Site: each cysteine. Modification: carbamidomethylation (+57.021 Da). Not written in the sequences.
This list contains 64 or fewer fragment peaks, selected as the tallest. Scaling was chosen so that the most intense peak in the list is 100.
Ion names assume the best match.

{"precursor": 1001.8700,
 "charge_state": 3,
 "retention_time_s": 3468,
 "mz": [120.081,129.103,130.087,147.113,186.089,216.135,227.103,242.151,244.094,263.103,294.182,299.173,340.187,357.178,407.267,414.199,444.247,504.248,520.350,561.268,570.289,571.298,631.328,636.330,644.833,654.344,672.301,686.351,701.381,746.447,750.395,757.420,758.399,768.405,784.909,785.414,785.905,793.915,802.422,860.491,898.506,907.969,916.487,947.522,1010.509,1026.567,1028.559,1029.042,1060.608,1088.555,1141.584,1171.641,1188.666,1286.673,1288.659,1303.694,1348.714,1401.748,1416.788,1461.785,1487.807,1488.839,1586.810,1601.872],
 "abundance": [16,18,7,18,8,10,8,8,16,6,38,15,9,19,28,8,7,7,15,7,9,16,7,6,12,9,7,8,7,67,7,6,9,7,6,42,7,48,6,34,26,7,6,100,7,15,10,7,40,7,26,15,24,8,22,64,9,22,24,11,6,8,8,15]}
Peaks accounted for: 147.113 y1 +K | 294.182 y2 +F | 407.267 y3 +L | 520.350 y4 +L | 746.447 y6 +PE | 860.491 y7 +N | 947.522 y8 +S | 1060.608 y9 +L | 1188.666 y10 +Q | 1303.694 y11 +D | 1416.788 y12 +L | 1487.807 y13 +A | 1601.872 y14 +N | 216.135 b2 +SK | 444.247 b4 +LD | 686.351 b7 +QGG | 785.414 b8 +V | 898.506 b9 +I | 1026.567 b10 +Q | 1141.584 b11 +D | 571.298 b11++ | 1288.659 b12 +F | 644.833 b12++ | 1401.748 b13 +I | 701.381 b13++ | 758.399 b14++ +N | 1586.810 b15 +A | 793.915 b15++ | 907.969 b17++ +LD | 129.103 y1-H2O | 130.087 y1-NH3 | 1171.641 y10-NH3 | 1286.673 y11-NH3 | 784.909 b15-H2O++ | 757.420 a8 | 186.089 internal-QG | 227.103 internal-PE | 242.151 internal-IQ | 244.094 internal-DQ | 263.103 internal-DF | 299.173 internal-INA | 340.187 internal-PEL | 357.178 internal-LDQ | 414.199 internal-LDQG | 504.248 internal-IQDF | 120.081 imm. F
Plausible peptides:
1) SKLDQGGVIQDFINALDQLSNPELLFK isolated at M+1 (0.90)
Mods: none
Calculated monoisotopic mass: 3001.5761 Da
Bond coverage: 21 of 26
Source protein: DNA-dependent protein kinase catalytic subunit (PRKDC, P78527)
Position in protein: 3560-3586
Protein's organism: Homo sapiens
Neutral mass: 3002.588 Da (M+1 peak)
Order not shown by the fragments: S1-K2, L3-D4, Q5-G7, P22-E23

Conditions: The biological material was derived from Homo sapiens. The proteins were cleaved with trypsin. The experiment used HCD for fragmentation.